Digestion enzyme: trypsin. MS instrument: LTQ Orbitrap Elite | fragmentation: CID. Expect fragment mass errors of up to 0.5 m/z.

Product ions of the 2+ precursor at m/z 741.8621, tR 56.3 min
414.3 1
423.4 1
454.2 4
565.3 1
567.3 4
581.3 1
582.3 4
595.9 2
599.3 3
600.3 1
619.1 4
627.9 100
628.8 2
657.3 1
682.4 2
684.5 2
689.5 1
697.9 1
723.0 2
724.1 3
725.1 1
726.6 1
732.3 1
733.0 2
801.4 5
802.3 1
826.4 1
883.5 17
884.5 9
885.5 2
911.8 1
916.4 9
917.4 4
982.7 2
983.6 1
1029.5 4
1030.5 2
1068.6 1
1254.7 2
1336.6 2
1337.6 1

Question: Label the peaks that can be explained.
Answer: 627.9 y11^2; 916.4 y8; 801.4 y7; 619.1 y11-18^2; 454.2 b4; 567.3 b5; 917.4 y8 M+1; 1029.5 y9; 1254.7 y11; 733.0 precursor-18^2; 682.4 b6; 1030.5 y9 M+1; 1336.6 b12; 657.3 y5; 1337.6 b12 M+1; 802.3 y7 M+1; 826.4 b8

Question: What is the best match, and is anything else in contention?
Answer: DLPQIDGSSM[Oxidation]YLK
Certainty: very strong, 99%